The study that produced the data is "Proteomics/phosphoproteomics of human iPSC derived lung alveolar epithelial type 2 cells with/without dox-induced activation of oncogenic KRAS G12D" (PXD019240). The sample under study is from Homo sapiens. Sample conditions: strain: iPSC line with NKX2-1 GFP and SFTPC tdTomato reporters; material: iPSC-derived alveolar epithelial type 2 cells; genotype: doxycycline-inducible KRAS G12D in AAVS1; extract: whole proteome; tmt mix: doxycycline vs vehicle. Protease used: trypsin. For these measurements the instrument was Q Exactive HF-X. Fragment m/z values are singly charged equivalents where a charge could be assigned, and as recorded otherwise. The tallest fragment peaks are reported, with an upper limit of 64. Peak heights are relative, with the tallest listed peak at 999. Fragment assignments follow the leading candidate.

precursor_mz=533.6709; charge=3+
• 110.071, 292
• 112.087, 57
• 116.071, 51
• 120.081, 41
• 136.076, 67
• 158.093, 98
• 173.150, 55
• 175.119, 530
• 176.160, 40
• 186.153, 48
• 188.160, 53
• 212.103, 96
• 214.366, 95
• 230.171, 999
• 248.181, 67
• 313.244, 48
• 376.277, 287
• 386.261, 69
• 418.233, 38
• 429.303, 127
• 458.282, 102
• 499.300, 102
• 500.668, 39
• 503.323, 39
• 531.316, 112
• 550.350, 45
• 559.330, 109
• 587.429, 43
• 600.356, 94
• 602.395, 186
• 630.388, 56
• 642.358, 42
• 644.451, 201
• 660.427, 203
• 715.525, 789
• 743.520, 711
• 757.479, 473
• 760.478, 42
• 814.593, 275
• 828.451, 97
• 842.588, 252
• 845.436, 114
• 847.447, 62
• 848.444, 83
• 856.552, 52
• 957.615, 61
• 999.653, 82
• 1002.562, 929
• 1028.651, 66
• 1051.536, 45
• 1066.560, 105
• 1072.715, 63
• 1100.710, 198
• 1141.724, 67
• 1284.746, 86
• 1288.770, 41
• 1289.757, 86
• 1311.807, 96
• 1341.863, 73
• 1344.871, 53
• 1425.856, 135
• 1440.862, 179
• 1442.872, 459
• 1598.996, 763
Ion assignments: 175.119 -> y1; 499.300 -> y4; 856.552 -> y5; 1141.724 -> y8; 458.282 -> b1; 559.330 -> b2; 1100.710 -> b5; 1311.807 -> b7; 158.093 -> y1-NH3; 1072.715 -> a5; 1598.996 -> parent; 112.087 -> immonium R-NH3; 230.171 -> tag ion
Rank 1: [TMT6plex]-K[Succinyl]TLAK[TMT6plex]PNIR (weak)
Precursor neutral mass: 1597.991 Da